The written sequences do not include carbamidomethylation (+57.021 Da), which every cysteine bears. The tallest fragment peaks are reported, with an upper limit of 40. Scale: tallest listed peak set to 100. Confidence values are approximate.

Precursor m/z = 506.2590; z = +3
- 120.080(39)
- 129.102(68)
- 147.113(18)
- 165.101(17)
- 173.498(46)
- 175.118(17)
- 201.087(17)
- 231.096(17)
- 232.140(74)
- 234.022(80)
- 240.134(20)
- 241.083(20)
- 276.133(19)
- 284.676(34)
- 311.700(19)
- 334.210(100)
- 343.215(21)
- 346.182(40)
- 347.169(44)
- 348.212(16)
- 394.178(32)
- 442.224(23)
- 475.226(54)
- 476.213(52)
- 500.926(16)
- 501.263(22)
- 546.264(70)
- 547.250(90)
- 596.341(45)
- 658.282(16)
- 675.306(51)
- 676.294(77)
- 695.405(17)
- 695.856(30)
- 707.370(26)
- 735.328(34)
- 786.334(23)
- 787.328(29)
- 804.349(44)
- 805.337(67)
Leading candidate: EKKEVVEEAENGR
How sure: 0.99
Matched intensity: 33%; Cleavages seen: 7 of 12; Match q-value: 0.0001; Source protein: Prothymosin alpha (Ptma, P26350); Residues: 19-31; Organism: Mus musculus
Assigned peaks: 175.118 -> y1, 232.140 -> y2, 240.134 -> b2-H2O, 346.182 -> y3, 348.212 -> b6-H2O(2+), 475.226 -> y4, 546.264 -> y5, 596.341 -> b5-H2O, 658.282 -> y6-NH3, 675.306 -> y6, 695.405 -> b6-H2O, 786.334 -> y7-H2O, 787.328 -> y7-NH3, 804.349 -> y7

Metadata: Taxon: Mus musculus. The sample was digested using trypsin. Instrument and fragmentation method: Orbitrap Fusion Lumos, HCD.